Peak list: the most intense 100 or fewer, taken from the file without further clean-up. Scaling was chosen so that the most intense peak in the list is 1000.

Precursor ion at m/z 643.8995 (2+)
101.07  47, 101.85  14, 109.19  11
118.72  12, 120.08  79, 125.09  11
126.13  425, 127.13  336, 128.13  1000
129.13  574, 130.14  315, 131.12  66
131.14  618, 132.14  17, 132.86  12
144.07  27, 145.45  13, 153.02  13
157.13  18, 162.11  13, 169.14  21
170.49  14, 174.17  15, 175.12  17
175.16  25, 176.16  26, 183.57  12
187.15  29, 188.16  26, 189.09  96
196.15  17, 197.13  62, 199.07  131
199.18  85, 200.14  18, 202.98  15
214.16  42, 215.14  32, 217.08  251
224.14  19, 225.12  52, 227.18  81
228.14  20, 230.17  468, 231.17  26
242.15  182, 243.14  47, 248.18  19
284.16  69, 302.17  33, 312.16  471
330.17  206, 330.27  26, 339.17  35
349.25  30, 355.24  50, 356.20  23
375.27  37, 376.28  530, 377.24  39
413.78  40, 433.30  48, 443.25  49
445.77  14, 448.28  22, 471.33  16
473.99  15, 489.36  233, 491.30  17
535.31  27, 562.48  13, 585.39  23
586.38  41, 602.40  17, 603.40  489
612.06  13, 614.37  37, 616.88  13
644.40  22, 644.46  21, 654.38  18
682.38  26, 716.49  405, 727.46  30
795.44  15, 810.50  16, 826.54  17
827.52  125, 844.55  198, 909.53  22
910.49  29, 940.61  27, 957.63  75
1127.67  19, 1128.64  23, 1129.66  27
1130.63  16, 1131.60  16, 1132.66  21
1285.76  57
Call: DTILQLNLK(tmt)
Estimated confidence: confident
Modified residues: a TMT 6/10/11-plex tag on K9
Monoisotopic mass: 1285.7808 Da
Precursor mass error: +2.8 ppm
Matched intensity: 83%
Backbone bonds with an ion: 7 of 8
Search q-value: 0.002
Measured neutral mass: 1285.784 Da
Fragment matches: 101.07 imm(Q), 126.13 reporter, 127.13 reporter, 128.13 reporter, 129.13 reporter, 130.14 reporter, 131.14 reporter, 132.14 reporter M+1, 187.15 internal TI-CO, 189.09 a(2)+, 197.13 internal TI-H2O, 199.07 b(2)-H2O+, 199.18 internal IL-CO, 200.14 internal LN-CO, 214.16 internal LQ-CO, 215.14 internal TI, 217.08 b(2)+, 227.18 internal IL, 228.14 internal LN, 230.17 intact tag, 231.17 intact tag M+1, 242.15 internal LQ, 302.17 a(3)+, 312.16 b(3)-H2O+, 330.17 b(3)+, 355.24 internal ILQ, 356.20 internal QLN, 376.28 y(1)+, 443.25 b(4)+, 489.36 y(2)+, 585.39 y(3)-H2O+, 603.40 y(3)+, 716.49 y(4)+, 827.52 y(5)-NH3+, 844.55 y(5)+, 940.61 y(6)-NH3+, 957.63 y(6)+

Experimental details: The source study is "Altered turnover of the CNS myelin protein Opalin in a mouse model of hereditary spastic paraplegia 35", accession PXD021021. The sample derives from Mus musculus. Conditions of this sample: material: brain myelin; mixed conditions: wild type and FA2H knockout at 6, 13 and 17 months. Protein digestion was performed with trypsin. The data come from LTQ Orbitrap Velos. Processing: isotope clusters collapsed and converted to charge 1; other peaks left as measured.